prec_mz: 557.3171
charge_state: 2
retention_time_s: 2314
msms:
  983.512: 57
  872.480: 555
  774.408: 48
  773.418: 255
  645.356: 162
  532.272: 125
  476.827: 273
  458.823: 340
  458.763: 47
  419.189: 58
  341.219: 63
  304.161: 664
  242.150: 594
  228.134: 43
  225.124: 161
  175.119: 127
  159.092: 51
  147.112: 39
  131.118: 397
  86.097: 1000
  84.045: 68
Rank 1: LQVQLIDER
Probability correct: 99%
Formula: C48H84N14O16
Theoretical neutral mass: 1112.6190 Da
Error: +0.6 ppm
Intensity explained: 77%
Backbone bonds with an ion: 7 of 8
Taxon: Xenopus laevis
Measured neutral mass: 1112.620 Da
Order taken from the database: L1-Q2
Ions assigned:
y1: 175.119
y2: 304.161
y3: 419.189
y4: 532.272
y5: 645.356
y6: 773.418
y7: 872.480
b2: 242.150
b3: 341.219
y8-NH3: 983.512
b2-NH3: 225.124
internal-QV: 228.134
E-H2O immonium: 84.045
L/I immonium: 86.097

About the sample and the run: Sample from Xenopus laevis. Proteins trypsin-digested overnight, desalted on ZipTip C18; nanoLC (50 cm PepMap C18, 98 min gradient) on Q Exactive Plus, full scan 70,000 resolution, HCD Top20 data-dependent MS/MS. Digestion was done with trypsin. Instrument: Q Exactive Plus.